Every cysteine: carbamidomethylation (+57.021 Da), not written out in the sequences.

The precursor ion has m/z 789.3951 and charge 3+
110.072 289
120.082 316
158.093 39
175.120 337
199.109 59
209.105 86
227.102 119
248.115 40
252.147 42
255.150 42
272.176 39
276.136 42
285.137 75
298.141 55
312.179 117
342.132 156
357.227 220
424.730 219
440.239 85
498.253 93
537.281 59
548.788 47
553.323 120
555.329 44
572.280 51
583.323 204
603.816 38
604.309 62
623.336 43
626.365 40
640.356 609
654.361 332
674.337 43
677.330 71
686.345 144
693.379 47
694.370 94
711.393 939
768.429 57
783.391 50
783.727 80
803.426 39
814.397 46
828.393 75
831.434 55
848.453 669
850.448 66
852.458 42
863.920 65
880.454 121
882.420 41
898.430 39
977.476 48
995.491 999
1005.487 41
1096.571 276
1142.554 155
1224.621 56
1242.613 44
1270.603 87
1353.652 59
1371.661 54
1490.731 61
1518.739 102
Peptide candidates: {"LSRPEAPEDFQTFHASLQHR": "very high, 99%"}
Mods: none
Precursor error: +3.0 ppm
Intensity explained: 91%
Source protein: Archaemetzincin-1 (AMZ1, Q400G9)
Protein positions: 68-87
Organism: Homo sapiens
Measured neutral mass: 2365.163 Da
Assignments:
995.491: b9
711.393: y6
848.453: y7
640.356: y5
175.120: y1
654.361: b6
120.082: Imm-F
110.072: Imm-H
1096.571: y9
357.227: b3
424.730: y7^2
583.323: b5
342.132: PED internal
1142.554: b10
880.454: b8
553.323: y4
227.102: PE internal
312.179: y2
1518.739: b13
694.370: y6-NH3
1270.603: b11
209.105: HA internal
440.239: y3
783.727: p-NH3^3
828.393: b14^2
285.137: FH internal
677.330: b12-H2O^2
863.920: b15^2
604.309: y10-NH3^2
1490.731: a13
1353.652: b12-H2O
199.109: PE-CO internal
1224.621: y10
298.141: PEA internal
831.434: y7-NH3
1371.661: b12
783.391: p-H2O^3
977.476: b9-H2O
548.788: y9^2
693.379: y6-H2O
1242.613: a11
555.329: a5
623.336: y5-NH3
852.458: a8
276.136: FQ internal
1005.487: y17^2
626.365: a6
898.430: b16-H2O^2
158.093: y1-NH3
603.816: y10-H2O^2

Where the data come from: Organism of origin: Homo sapiens. Fragmentation type: HCD.